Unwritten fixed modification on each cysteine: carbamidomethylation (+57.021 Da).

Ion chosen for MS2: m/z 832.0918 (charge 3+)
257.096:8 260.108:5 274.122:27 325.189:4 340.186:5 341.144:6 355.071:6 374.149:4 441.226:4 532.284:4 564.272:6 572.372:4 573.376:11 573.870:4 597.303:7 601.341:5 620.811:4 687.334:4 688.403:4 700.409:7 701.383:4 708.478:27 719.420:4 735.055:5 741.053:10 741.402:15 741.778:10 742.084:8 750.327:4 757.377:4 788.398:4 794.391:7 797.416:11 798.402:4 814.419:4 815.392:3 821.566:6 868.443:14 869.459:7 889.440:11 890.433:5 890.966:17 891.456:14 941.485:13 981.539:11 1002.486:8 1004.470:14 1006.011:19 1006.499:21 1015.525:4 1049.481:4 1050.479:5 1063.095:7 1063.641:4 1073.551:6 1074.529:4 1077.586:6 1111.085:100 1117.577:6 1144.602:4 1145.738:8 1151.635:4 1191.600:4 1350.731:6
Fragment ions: 597.303 y5, 797.416 y7 +SL, 868.443 y8 +A, 981.539 y9 +I, 1151.635 y11 +GL, 890.966 y17++, 941.485 y18++ +T, 1006.011 y19++ +E, 1111.085 y21++ +PI, 741.053 y21+++, 274.122 b2 +IC, 1077.586 y10-NH3, 325.189 PNI internal, 340.186 PIE internal
Candidate sequences:
1) ICPIETPEGPNIGLIASLSTYAR, carrying a sodium ion in place of a proton (+21.982 Da) at an undetermined site | 0.40
Measured neutral mass: 2493.254 Da

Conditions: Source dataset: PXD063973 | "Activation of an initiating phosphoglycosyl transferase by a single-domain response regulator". organism=Myxococcus xanthus DK 1622. Recorded for this sample: strain: DK1622 background; material: cells. The proteins underwent trypsin digestion. Spectra from Orbitrap Exploris 480, fragmentation method HCD.